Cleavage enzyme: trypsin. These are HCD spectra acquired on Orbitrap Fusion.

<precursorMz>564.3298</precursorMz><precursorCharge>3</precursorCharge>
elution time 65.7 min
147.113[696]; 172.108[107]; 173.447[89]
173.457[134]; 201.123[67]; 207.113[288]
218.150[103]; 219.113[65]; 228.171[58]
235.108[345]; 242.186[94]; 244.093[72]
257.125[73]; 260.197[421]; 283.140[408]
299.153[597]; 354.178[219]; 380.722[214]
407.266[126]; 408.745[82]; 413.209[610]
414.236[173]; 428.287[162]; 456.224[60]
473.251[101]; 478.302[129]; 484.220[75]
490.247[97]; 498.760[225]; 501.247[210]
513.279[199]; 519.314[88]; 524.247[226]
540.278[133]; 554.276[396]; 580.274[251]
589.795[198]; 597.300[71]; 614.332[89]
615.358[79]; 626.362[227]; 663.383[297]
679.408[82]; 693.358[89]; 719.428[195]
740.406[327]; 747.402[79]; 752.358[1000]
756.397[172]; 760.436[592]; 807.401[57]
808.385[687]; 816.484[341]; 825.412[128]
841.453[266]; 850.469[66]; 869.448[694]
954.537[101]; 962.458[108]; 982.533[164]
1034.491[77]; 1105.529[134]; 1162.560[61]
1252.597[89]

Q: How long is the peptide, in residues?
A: Peptide length = 16 residues.

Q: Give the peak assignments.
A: y1 +K 147.113 | y2 +A 218.150 | y5 +STL 519.314 | y7 +SL 719.428 | y8 +P 816.484 | y8²⁺ 408.745 | y12²⁺ 615.358 | y13²⁺ +K 679.408 | b2 +YA 235.108 | b7 747.402 | y2-NH3 201.123 | b9-H2O 954.537 | a2 207.113

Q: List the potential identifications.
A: YAVKDGIKPSLSTLAK - high
Further peaks fit a co-eluting peptide: RENILNELK (2+), giving y2 260.197 | b4 513.279 | b5 626.362 | b6 740.406 | b7 869.448 | b8 982.533